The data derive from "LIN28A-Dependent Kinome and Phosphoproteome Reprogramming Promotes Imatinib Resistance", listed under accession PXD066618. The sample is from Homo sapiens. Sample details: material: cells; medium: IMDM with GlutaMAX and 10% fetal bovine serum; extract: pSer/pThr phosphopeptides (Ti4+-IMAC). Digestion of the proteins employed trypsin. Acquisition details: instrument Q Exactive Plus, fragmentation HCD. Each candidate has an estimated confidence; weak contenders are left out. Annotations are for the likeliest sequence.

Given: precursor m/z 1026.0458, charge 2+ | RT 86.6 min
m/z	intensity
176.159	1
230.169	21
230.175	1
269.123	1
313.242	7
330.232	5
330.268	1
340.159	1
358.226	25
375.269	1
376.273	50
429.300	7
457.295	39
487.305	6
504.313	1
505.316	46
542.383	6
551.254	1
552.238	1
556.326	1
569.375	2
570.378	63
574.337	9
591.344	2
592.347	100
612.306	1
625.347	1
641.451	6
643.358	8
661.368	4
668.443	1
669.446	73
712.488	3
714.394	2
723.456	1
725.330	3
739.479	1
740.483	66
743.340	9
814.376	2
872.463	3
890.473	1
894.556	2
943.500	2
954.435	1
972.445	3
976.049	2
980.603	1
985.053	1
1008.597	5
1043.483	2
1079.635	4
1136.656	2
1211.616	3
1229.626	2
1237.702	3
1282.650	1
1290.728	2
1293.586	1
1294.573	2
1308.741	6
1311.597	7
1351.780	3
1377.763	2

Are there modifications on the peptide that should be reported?
Yes, it has a TMT 6/10/11-plex tag on the N-terminus, trioxidation on C13 and a TMT 6/10/11-plex tag on K16.

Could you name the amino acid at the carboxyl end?
K = lysine.

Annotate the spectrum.
- 376.273: y1
- 505.316: y2
- 592.347: y3
- 743.340: y4
- 814.376: y5
- 972.445: y7
- 1043.483: y8
- 1311.597: y11
- 358.226: b1
- 457.295: b2
- 570.378: b3
- 669.446: b4
- 740.483: b5
- 894.556: b7
- 1008.597: b8
- 1079.635: b9
- 1136.656: b10
- 1237.702: b11
- 1308.741: b12
- 487.305: y2-H2O
- 574.337: y3-H2O
- 725.330: y4-H2O
- 954.435: y7-H2O
- 1293.586: y11-H2O
- 1294.573: y11-NH3
- 723.456: b5-NH3
- 1290.728: b12-H2O
- 330.232: a1
- 429.300: a2
- 542.383: a3
- 641.451: a4
- 712.488: a5
- 980.603: a8
- 269.123: int. PGN
- 340.159: int. APGN
- 230.169: tag ion

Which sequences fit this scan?
  (+229.16)-QVLVAPGNAGTAC(+47.98)SEK(+229.16) (confidence 0.90)

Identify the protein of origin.
Trifunctional purine biosynthetic protein adenosine-3 (GART, P22102), residues 29 to 44.

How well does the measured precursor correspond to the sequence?
0.0 ppm, based on a calculated m/z of 1026.0458.

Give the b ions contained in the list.
b1, b2, b3, b4, b5, b7, b8, b9, b10, b11 and b12.

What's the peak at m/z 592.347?
That peak, m/z 592.347, is y3: the last 3 residues (SEK), charge 1+.